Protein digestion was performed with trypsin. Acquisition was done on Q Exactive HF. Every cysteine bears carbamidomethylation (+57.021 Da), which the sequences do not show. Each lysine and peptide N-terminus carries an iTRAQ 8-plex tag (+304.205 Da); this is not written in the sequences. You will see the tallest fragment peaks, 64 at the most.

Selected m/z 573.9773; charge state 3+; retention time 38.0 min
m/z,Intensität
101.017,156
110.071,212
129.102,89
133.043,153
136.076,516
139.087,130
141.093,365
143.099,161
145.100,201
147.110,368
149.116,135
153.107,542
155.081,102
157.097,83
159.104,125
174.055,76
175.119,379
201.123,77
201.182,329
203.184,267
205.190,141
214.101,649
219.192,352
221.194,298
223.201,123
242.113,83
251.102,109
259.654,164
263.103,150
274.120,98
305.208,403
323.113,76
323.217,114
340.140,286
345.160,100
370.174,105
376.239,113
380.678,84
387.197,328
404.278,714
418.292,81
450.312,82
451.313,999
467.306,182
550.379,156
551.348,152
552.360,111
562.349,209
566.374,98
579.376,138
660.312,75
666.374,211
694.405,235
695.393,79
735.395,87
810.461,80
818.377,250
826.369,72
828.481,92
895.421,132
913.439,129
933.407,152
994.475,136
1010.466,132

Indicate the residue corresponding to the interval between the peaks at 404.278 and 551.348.
A difference of 147.070 is observed; it matches phenylalanine (F), residue mass 147.068.

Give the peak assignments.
{"451.31": "y1", "579.38": "y2", "694.41": "y3", "404.28": "b1", "551.35": "b2", "666.37": "b3", "913.44": "b5", "562.35": "y2-17", "895.42": "b5-18", "133.04": "immonium C(cam)"}

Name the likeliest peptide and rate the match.
VFDCSLDQK
Assignment confidence: near certain, 99%

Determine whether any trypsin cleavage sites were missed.
No, none.

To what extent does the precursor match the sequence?
Calc. m/z 573.9780, error -1.3 ppm.

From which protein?
Calreticulin (C7M84_018666, A0A3R7PYG5), residues 110 to 118; the same sequence is also encoded elsewhere (other genes: 1).

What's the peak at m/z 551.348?
m/z 551.348: b2, the first 2 residues (VF), charge 1+.